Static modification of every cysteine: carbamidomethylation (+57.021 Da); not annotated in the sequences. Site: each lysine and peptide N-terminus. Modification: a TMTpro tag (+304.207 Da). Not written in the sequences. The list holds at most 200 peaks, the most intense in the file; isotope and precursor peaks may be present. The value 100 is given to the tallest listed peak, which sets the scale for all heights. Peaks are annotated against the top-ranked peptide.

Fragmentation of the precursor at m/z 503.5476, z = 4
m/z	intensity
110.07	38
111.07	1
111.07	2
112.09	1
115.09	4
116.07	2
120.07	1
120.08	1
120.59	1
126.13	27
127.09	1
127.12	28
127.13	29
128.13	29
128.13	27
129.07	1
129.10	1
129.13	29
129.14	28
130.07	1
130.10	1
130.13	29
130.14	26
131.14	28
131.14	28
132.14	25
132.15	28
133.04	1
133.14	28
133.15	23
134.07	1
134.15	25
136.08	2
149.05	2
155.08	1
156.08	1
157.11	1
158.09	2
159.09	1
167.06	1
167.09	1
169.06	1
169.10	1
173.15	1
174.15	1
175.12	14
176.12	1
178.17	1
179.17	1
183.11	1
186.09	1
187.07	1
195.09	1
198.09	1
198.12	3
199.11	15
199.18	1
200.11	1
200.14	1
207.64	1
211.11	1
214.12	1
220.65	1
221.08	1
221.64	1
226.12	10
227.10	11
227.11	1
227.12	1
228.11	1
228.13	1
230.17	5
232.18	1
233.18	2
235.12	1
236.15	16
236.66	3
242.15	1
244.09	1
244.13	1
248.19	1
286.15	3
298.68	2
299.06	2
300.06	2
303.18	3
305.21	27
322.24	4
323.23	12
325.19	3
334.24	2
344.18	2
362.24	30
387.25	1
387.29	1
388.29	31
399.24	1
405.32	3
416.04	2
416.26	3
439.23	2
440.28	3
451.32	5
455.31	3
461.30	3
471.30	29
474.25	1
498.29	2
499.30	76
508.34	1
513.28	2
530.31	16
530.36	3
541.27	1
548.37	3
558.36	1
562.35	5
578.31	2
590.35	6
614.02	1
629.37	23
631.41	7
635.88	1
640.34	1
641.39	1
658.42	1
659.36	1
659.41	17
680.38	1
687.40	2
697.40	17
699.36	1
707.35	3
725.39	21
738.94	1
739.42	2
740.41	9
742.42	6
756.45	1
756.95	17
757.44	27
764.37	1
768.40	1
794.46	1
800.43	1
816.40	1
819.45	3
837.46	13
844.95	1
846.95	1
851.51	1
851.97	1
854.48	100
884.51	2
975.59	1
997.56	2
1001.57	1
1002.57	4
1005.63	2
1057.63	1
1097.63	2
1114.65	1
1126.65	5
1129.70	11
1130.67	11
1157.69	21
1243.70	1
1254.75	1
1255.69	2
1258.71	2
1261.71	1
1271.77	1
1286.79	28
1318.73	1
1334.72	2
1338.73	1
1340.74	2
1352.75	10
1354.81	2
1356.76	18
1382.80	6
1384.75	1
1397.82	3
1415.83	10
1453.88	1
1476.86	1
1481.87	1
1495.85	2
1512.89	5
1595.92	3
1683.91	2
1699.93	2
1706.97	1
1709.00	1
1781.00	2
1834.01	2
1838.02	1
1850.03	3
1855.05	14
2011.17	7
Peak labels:
mz,ion
854.48,y7
499.30,b2
110.07,Imm-H
362.24,b1
129.13,reporter
128.13,reporter
130.13,reporter
127.13,reporter
471.30,a2
129.14,reporter
133.14,reporter
127.12,reporter
131.14,reporter
131.14,reporter
1286.79,y8
132.15,reporter
757.44,y6
305.21,cleaved tag
128.13,reporter
126.13,reporter
130.14,reporter
132.14,reporter
134.15,reporter
133.15,reporter
629.37,y5
1157.69,b5
725.39,b4
756.95,y10²⁺
659.41,PEK internal
697.40,a4
530.31,y4
199.11,PE-CO internal
175.12,y1
837.46,y7-NH3
1129.70,a5
227.10,PE internal
226.12,PQ internal
1415.83,y9
740.41,y6-NH3
2011.17,p
1382.80,b7
562.35,EK internal
1512.89,y10
1595.92,b9
416.26,y3
286.15,y2-NH3
325.19,PQV internal
198.12,PQ-CO internal
530.36,KP internal
303.18,y2
1397.82,y9-H2O
513.28,y4-NH3
1495.85,y10-NH3
1354.81,a7
884.51,PEKPQ internal
439.23,PQVN internal
334.24,a1
158.09,y1-NH3
298.68,b3²⁺
111.07,Imm-H isotope
1481.87,b8
680.38,PQVNLQ internal
1254.75,b6
227.12,PQ internal isotope
112.09,Imm-R-NH3
399.24,y3-NH3
641.39,PEK-H2O internal
200.11,PE-CO internal isotope
228.11,PE internal isotope
1453.88,a8
235.12,HP internal
200.14,QV-CO internal
176.12,y1 isotope
1709.00,b10
214.12,VN internal
658.42,KPQ internal
228.13,QV internal
157.11,y1-H2O
242.15,LQ internal
Matches: {"GHPEKPQVNLQR": "99%"}
PTMs: only the fixed ones
Calculated monoisotopic mass: 2010.1620 Da
Mass error: -0.3 ppm
Intensity explained: 80%
Measured neutral mass: 2010.161 Da

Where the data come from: Sample organism: Rattus norvegicus. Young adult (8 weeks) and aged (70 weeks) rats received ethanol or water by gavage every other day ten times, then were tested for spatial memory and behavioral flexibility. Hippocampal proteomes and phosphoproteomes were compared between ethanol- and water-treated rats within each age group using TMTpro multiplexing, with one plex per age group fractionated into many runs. Sample details: material: hippocampus; time: young adult (8 weeks old at start); tmt mix: ethanol gavage and water gavage rats; fraction: 5. The sample was digested using trypsin. The instrument was Q Exactive HF.